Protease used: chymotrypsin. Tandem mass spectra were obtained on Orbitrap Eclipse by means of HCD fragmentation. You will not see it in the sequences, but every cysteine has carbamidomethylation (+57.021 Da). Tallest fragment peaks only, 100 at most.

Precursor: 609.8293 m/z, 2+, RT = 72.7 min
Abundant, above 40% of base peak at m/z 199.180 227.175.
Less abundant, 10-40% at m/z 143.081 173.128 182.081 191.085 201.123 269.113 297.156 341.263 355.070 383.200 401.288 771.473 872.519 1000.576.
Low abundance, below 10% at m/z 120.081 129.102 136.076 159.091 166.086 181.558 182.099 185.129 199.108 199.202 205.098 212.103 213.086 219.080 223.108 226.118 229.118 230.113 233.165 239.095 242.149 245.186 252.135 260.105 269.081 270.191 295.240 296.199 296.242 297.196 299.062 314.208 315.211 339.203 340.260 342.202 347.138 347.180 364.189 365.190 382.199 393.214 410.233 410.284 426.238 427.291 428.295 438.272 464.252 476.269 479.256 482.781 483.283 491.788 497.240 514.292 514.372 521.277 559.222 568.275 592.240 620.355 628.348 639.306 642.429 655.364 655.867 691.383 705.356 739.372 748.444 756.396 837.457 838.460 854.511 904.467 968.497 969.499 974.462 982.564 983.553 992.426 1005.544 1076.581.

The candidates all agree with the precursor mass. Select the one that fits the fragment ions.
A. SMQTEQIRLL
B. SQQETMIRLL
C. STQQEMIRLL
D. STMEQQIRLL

SMQTEQIRLL (A).

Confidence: 99%
Fragment ions:
227.18  y2-H2O
872.52  y7
1000.58  y8
191.09  a2
771.47  y6
401.29  y3
642.43  y5
491.79  y8-H2O²⁺
983.55  y8-NH3
514.37  y4
219.08  b2
982.56  y8-H2O
347.14  b3
854.51  y7-H2O
559.22  b5-H2O
245.19  y2